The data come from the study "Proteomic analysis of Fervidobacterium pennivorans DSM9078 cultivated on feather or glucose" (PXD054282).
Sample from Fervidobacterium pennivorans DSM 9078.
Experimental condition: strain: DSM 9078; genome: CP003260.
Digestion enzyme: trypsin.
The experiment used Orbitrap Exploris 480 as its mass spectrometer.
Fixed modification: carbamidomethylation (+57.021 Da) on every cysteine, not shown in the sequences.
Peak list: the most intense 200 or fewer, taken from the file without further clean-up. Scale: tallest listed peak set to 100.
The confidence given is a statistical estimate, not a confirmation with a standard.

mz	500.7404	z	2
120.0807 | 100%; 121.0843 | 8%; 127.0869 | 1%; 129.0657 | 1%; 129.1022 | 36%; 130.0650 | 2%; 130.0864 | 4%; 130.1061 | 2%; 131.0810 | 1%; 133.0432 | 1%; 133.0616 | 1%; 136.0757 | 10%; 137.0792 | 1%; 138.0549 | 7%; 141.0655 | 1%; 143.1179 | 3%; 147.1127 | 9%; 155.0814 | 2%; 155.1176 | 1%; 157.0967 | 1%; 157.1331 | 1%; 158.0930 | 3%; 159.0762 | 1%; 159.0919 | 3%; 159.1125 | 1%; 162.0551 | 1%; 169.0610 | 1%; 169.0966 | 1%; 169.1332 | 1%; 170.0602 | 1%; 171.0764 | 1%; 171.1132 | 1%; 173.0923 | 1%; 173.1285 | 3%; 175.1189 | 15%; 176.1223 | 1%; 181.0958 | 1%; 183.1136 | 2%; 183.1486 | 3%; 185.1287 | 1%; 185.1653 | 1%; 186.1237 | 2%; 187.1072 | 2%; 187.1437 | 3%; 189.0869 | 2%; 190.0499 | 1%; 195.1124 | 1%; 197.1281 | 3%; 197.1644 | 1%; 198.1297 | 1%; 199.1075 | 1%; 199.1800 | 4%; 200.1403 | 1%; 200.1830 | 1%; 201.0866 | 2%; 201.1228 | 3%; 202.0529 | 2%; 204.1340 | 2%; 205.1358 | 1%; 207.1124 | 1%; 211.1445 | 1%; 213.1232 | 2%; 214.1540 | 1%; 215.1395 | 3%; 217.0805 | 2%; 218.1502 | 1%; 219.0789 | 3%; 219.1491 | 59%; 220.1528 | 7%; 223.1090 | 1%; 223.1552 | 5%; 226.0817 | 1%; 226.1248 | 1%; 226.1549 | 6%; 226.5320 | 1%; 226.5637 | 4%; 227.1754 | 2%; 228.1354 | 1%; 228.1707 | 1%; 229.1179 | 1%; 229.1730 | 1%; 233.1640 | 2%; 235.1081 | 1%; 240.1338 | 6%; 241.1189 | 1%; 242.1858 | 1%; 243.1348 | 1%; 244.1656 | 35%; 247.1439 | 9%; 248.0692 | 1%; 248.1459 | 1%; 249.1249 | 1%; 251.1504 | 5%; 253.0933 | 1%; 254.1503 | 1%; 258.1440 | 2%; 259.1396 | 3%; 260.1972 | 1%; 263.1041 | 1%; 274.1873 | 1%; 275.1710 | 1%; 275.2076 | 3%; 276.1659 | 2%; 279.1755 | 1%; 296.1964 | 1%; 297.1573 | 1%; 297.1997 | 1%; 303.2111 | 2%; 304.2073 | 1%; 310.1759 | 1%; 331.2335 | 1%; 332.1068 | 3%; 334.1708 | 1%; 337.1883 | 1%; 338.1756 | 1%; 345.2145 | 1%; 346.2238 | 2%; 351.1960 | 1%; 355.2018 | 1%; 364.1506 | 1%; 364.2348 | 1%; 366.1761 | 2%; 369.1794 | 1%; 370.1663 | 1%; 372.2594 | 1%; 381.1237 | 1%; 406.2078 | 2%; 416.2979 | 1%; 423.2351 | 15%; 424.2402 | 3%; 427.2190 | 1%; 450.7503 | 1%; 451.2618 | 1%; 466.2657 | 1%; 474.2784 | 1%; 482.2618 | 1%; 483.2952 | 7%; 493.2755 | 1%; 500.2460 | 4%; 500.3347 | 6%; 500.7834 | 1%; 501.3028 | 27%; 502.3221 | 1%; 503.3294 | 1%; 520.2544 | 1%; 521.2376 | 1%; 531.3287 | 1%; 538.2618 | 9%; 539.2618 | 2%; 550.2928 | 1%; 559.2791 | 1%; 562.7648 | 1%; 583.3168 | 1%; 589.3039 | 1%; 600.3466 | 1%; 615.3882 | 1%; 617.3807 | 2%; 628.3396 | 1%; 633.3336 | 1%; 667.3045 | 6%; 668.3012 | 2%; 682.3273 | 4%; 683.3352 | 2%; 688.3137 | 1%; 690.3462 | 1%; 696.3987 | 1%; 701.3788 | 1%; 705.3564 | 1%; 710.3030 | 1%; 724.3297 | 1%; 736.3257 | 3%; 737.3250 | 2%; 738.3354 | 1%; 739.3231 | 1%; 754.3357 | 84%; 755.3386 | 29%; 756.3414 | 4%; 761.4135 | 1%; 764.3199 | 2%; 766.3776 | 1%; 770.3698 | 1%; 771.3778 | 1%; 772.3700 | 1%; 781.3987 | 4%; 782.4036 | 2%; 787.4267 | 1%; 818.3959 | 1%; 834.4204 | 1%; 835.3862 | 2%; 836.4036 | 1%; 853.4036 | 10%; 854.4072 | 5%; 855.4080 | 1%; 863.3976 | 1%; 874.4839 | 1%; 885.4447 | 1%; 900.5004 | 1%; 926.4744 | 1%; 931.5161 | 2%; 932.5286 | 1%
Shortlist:
* FVSEDFTR, 99%
Mods: none
Theoretical neutral mass: 999.4662 Da
Bond coverage: 7 of 7
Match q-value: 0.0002
Protein match: Reverse gyrase (rgy, H9UDK4)
Protein's organism: Fervidobacterium pennivorans
Precursor neutral mass: 999.466 Da
Interpreted peaks: [(120.08, "Imm-F"), (121.08, "Imm-F+i"), (158.09, "y1-17"), (159.11, "VS-28 internal"), (169.10, "VS-18 internal"), (175.12, "y1"), (176.12, "y1+i"), (187.11, "VS internal"), (189.09, "SE-28 internal"), (217.08, "SE internal"), (219.15, "a2"), (220.15, "a2+i"), (235.11, "DF-28 internal"), (247.14, "b2"), (248.15, "b2+i"), (249.12, "FT internal"), (259.14, "y2-17"), (263.10, "DF internal"), (276.17, "y2"), (332.11, "SED internal"), (364.15, "DFT internal"), (406.21, "y3-17"), (423.24, "y3"), (424.24, "y3+i"), (520.25, "y4-18"), (521.24, "y4-17"), (538.26, "y4"), (539.26, "y4+i"), (667.30, "y5"), (736.33, "y6-18"), (737.33, "y6-18+i"), (754.34, "y6"), (755.34, "y6+i"), (756.34, "y6+2i"), (835.39, "y7-18"), (853.40, "y7"), (854.41, "y7+i"), (855.41, "y7+2i")]